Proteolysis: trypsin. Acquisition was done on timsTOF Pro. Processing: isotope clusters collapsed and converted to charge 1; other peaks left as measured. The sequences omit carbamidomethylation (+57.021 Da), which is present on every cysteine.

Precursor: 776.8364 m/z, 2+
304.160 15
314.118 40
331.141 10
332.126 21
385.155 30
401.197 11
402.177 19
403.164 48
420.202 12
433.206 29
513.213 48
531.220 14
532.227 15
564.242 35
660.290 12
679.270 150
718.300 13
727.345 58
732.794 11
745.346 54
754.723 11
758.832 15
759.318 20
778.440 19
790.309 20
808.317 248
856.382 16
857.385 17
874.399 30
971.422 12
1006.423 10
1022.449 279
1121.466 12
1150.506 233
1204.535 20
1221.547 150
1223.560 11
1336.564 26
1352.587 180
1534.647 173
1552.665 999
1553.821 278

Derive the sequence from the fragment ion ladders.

The precursor at m/z 776.8364 with charge 2+ has a neutral mass of 1551.658 Da.

Here is the y series, read from the C-terminus and starting from water plus a proton (19.018):
y2 304.160: +285.142 = possibly E + R, or V + W
y3 433.206: +129.046 = E
y4 564.242: +131.036 = M
y5 679.270: +115.028 = D
y6 808.317: +129.047 = E
y(n) 1022.449: +214.132 = possibly L/I + T
y(n) 1150.506: +128.057 = Q
y(n) 1221.547: +71.041 = A
y(n) 1352.587: +131.040 = M
Last y ion to whole peptide (MH+): 200.08 = possibly A + E

b ions: N-terminus first, starting mass one proton (1.007):
b(n) 332.126: +331.119 = residues not identified by this step
b(n) 403.164: +71.038 = A
b(n) 531.220: +128.056 = Q
b(n) 745.346: +214.126 = possibly L/I + T
b(n) 874.399: +129.053 = E

So far the sequence reads (200.08 Da)MAQ(214.126 Da)EDME(285.142 Da), with masses in place of the unread parts.

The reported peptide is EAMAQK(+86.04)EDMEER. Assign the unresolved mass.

EA accounts for the 200.08 gap (calc. 200.080).
K(+86.04) accounts for the 214.126 gap (calc. 214.132).
ER accounts for the 285.142 gap (calc. 285.144).
The whole peptide comes to 1551.655 Da, against 1551.658 measured.

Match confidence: 0.90
Peak annotations: 304.160 (y2) | 314.118 (b3-18) | 331.141 (internal-MAQ) | 332.126 (b3) | 385.155 (b4-18) | 403.164 (b4) | 433.206 (y3) | 513.213 (b5-18) | 531.220 (b5) | 564.242 (y4) | 679.270 (y5) | 727.345 (b6-18) | 745.346 (b6) | 790.309 (y6-18) | 808.317 (y6) | 856.382 (b7-18) | 857.385 (b7-17) | 874.399 (b7) | 971.422 (b8-18) | 1022.449 (y7) | 1150.506 (y8) | 1204.535 (y9-17) | 1221.547 (y9) | 1352.587 (y10) | 1552.665 (parent)